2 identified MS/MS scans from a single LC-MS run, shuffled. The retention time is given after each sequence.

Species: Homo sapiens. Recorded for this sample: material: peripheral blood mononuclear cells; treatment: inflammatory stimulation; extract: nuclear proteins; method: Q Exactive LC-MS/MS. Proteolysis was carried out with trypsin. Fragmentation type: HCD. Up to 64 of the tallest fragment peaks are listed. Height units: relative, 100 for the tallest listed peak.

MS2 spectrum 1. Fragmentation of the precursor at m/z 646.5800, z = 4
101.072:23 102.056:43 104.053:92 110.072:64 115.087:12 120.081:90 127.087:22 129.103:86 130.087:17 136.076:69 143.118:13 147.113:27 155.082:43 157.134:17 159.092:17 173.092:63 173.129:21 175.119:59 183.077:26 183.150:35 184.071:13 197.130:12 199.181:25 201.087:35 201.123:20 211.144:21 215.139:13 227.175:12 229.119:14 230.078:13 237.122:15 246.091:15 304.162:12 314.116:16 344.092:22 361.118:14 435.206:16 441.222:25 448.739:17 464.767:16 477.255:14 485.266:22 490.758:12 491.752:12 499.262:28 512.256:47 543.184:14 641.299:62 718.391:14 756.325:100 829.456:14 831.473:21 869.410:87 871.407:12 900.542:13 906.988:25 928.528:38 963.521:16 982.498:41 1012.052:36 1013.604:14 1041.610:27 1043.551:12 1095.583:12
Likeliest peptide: EAMNDPLLERYGVIILDEAHER (prob. 0.99)
Fragment assignments:
101.072 23 ?
102.056 43 a1
104.053 92 M immonium
110.072 64 H immonium
115.087 12 ?
120.081 90 ?
127.087 22 ?
129.103 86 ?
130.087 17 ?
136.076 69 Y immonium
143.118 13 ?
147.113 27 ?
155.082 43 ?
157.134 17 ?
159.092 17 ?
173.092 63 a2
173.129 21 ?
175.119 59 y1
183.077 26 b2-H2O
183.150 35 internal-PL-CO
184.071 13 ?
197.130 12 ?
199.181 25 internal-LL-CO
201.087 35 b2
201.123 20 internal-LD-CO
211.144 21 internal-PL
215.139 13 ?
227.175 12 internal-LL
229.119 14 internal-LD
230.078 13 internal-ND
237.122 15 ?
246.091 15 internal-MN
304.162 12 y2
314.116 16 b3-H2O
344.092 22 ?
361.118 14 internal-MND
435.206 16 y7++
441.222 25 y3
448.739 17 ?
464.767 16 ?
477.255 14 ?
485.266 22 ?
490.758 12 ?
491.752 12 y8++
499.262 28 ?
512.256 47 y4
543.184 14 b5-H2O
641.299 62 y5
718.391 14 ?
756.325 100 y6
829.456 14 ?
831.473 21 ?
869.410 87 y7
871.407 12 ?
900.542 13 ?
906.988 25 y15++
928.528 38 ?
963.521 16 y16++
982.498 41 y8
1012.052 36 y17++
1013.604 14 ?
1041.610 27 ?
1043.551 12 ?
1095.583 12 y9
tR = 184.3 min

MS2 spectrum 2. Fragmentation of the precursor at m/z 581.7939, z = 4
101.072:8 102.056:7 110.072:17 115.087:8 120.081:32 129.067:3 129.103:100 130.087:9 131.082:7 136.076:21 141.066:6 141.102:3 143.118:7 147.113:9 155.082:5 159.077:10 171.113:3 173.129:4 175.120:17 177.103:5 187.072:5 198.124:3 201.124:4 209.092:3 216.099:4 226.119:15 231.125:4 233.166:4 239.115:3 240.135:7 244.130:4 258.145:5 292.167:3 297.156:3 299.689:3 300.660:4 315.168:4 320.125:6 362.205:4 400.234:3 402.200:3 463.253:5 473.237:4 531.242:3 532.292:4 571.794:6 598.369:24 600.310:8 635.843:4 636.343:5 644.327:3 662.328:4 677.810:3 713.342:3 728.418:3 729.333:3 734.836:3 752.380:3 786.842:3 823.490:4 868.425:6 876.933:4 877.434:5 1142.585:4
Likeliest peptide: ADKSAVGFDYKGEVEKHTSQK (prob. 0.99)
Fragment assignments:
101.072 8 Q immonium
102.056 7 E immonium
110.072 17 H immonium
115.087 8 ?
120.081 32 F immonium
129.067 3 ?
129.103 100 y1-H2O
130.087 9 y1-NH3
131.082 7 ?
136.076 21 Y immonium
141.066 6 ?
141.102 3 ?
143.118 7 ?
147.113 9 y1
155.082 5 ?
159.077 10 a2
171.113 3 ?
173.129 4 ?
175.120 17 ?
177.103 5 ?
187.072 5 b2
198.124 3 ?
201.124 4 ?
209.092 3 ?
216.099 4 ?
226.119 15 ?
231.125 4 ?
233.166 4 ?
239.115 3 ?
240.135 7 ?
244.130 4 ?
258.145 5 y2-NH3
292.167 3 ?
297.156 3 b3-H2O
299.689 3 ?
300.660 4 y5++
315.168 4 b3
320.125 6 internal-GFD
362.205 4 y3
400.234 3 ?
402.200 3 b4
463.253 5 y4
473.237 4 b5
531.242 3 ?
532.292 4 ?
571.794 6 y10++
598.369 24 ?
600.310 8 y5
635.843 4 y11++
636.343 5 y11++ isotope
644.327 3 ?
662.328 4 ?
677.810 3 ?
713.342 3 ?
728.418 3 ?
729.333 3 ?
734.836 3 ?
752.380 3 ?
786.842 3 ?
823.490 4 ?
868.425 6 y15-NH3++
876.933 4 y15++
877.434 5 y15++ isotope
1142.585 4 y10
tR = 14.9 min